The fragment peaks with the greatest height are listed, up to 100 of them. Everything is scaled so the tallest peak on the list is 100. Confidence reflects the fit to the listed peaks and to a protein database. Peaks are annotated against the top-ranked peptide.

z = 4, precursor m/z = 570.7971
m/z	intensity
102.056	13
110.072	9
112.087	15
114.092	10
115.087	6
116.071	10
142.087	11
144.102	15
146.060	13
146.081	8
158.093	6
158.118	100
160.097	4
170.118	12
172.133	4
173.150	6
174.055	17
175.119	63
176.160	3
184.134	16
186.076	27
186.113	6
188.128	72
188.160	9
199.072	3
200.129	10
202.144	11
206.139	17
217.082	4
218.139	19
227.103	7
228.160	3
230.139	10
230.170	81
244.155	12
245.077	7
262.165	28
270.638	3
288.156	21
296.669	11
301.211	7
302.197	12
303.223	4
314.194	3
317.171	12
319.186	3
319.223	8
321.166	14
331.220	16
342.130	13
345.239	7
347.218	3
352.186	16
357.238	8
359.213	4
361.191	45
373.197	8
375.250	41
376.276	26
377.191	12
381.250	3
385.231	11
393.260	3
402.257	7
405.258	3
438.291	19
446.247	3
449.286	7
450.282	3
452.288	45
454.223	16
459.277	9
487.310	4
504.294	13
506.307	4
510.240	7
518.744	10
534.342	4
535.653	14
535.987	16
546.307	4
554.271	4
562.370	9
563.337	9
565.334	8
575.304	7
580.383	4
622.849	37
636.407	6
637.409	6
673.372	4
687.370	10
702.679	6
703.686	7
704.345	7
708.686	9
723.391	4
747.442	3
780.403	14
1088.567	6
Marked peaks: y1 +R 175.119, y3 +AR 402.257, y4²⁺ +W[Trp->Kynurenin] 296.669, y5²⁺ +E 361.191, y7²⁺ +AD 454.223, y8²⁺ +E 518.744, b1 +[TMT6plex]-T 331.220, b2 +Q 459.277, b3 +S 546.307, b4²⁺ +K[TMT6plex] 452.288, b6²⁺ +PE 565.334, b7²⁺ +D 622.849, b8²⁺ +E 687.370, b10²⁺ +AD 780.403, y1-NH3 158.093, y2-NH3 314.194, y3-NH3 385.231, y4-NH3 575.304, y4-NH3²⁺ 288.156, y5-NH3 704.345, y5-H2O²⁺ 352.186, a1 303.223, internal PED 342.130, Imm-E 102.056, Imm-R-NH3 112.087, tag ion 230.170
Candidate: [TMT6plex]-TQSK[TMT6plex]PEDEADEW[Trp->Kynurenin]ARR
Match probability: 0.90
Chemical formula: C90[13C]8H156N26[15N]2O34; Calculated monoisotopic mass: 2279.1548 Da; Precursor error: +2.0 ppm; Matched intensity: 37%; Bonds covered: 11 of 14; From protein: LIM domain-binding protein 3 (Ldb3, Q9JKS4); Protein's organism: Mus musculus; Precursor neutral mass: 2279.159 Da; Order taken from the database: P5-E6, A9-D10, A13-R14

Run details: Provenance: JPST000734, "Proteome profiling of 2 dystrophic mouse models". Sample source (organism): Mus musculus. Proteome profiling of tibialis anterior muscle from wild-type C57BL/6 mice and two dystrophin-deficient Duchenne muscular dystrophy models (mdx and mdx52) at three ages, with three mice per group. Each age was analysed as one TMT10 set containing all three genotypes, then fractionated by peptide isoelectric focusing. Sample details: strain: C57BL/6 background; material: tibialis anterior muscle; health: mixed: healthy and Duchenne muscular dystrophy models; time: 80 weeks of age; multiplexed genotypes: wild type, mdx, mdx52 (3 mice each); fraction: IEF fraction 54. The proteins were cleaved with trypsin. The measurements used Q Exactive as the mass spectrometer and HCD for fragmentation.